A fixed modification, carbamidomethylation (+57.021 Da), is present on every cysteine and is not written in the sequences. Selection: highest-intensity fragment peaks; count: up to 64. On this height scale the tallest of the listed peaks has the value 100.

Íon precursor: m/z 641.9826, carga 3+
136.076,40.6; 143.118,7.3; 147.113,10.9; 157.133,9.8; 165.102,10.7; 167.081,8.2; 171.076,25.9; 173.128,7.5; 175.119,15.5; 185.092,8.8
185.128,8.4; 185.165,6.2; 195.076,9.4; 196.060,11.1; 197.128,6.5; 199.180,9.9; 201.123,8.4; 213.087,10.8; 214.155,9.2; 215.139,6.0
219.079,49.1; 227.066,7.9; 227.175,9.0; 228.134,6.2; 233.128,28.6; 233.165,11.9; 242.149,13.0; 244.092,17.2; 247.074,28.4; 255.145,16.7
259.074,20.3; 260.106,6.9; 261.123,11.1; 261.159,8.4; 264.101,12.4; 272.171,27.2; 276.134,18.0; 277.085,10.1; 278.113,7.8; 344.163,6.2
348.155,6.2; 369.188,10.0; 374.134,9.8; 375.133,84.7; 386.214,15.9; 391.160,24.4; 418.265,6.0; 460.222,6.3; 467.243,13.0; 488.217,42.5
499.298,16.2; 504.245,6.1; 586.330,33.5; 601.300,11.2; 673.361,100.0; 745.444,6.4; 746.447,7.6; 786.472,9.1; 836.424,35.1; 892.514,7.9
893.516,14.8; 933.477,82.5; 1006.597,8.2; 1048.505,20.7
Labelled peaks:
y1 +R	175.119
y2 +P	272.171
y3 +N	386.214
y4 +L	499.298
y5 +S	586.330
y6 +S	673.361
y7 +Y	836.424
y8 +P	933.477
y8++	467.243
y9 +D	1048.505
b2 +DM	247.074
b3 +Q	375.133
b4 +I	488.217
b5 +I	601.300
y2-NH3	255.145
y3-NH3	369.188
a2	219.079
a4	460.222
internal SL-CO	173.128
internal DP-CO	185.092
internal II-CO	199.180
internal SL	201.123
internal DP	213.087
internal QI-CO	214.155
internal II	227.175
internal LN	228.134
internal PY-CO	233.128
internal IF-CO	233.165
internal QI	242.149
internal QD	244.092
internal MQ	260.106
internal PY	261.123
internal IF	261.159
internal FQ	276.134
internal PYS	348.155
internal FQD	391.160
internal IFQD	504.245
Y immonium	136.076
Ranked matches:
1. DMQIIFQDPYSSLNPR | 99%
Modifications: none
Calculated mass: 1922.9196 Da
Mass error: +3.3 ppm
Share of listed intensity explained: 77%
Bond coverage: 13 of 15

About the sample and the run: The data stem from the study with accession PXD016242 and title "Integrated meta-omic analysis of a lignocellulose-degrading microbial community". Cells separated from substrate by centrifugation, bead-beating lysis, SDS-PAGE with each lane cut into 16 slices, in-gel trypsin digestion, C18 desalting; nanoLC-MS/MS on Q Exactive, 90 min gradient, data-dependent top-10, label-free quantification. Conditions of this sample: organism: SEM1b microbial consortium (Ruminiclostridium thermocellum, Coprothermobacter proteolyticus, Methanothermobacter thermautotrophicus and others); material: cells from culture; medium: spruce cellulose medium; time: 13 h. Digestion was done with trypsin. The measurements used Q Exactive as the mass spectrometer and HCD for fragmentation.